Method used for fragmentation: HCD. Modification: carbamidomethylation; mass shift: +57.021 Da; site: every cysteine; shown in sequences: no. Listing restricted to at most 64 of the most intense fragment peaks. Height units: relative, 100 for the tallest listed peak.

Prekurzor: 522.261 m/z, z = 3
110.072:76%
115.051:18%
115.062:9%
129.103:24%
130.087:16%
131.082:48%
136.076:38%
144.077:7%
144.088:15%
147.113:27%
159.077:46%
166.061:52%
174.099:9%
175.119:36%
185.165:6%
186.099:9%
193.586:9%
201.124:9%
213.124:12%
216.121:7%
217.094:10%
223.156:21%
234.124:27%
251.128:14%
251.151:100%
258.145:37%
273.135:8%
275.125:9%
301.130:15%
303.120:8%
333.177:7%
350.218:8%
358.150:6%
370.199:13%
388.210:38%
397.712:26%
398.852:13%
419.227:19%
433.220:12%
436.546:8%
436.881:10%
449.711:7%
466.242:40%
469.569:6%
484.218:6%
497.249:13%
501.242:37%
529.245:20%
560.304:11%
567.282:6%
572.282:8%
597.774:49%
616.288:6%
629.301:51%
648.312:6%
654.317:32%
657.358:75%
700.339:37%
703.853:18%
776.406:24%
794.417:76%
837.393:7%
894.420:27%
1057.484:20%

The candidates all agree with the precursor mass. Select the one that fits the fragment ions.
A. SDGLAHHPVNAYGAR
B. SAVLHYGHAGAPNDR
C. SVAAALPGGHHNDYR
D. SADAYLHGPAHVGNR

Option: B; peptide: SAVLHYGHAGAPNDR. b and y ion matches: 2 for A, 17 for B, 3 for C and 3 for D.

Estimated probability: 0.99
Ion assignments: 110.072 = H immonium; 131.082 = a2; 136.076 = Y immonium; 159.077 = b2; 175.119 = y1; 223.156 = internal LH-CO; 251.128 = y4^2; 251.151 = internal LH; 258.145 = b3; 273.135 = internal HY-CO; 301.130 = internal HY; 350.218 = internal VLH; 358.150 = internal HYG; 433.220 = b8^2; 436.546 = y12^3; 436.881 = y12^3+i; 469.569 = y13^3; 484.218 = y4-NH3; 497.249 = b10^2; 501.242 = y4; 529.245 = y10^2; 572.282 = y5; 597.774 = y11^2; 629.301 = y6; 654.317 = y12^2; 700.339 = y7; 703.853 = y13^2; 837.393 = y8; 894.420 = y9; 1057.484 = y10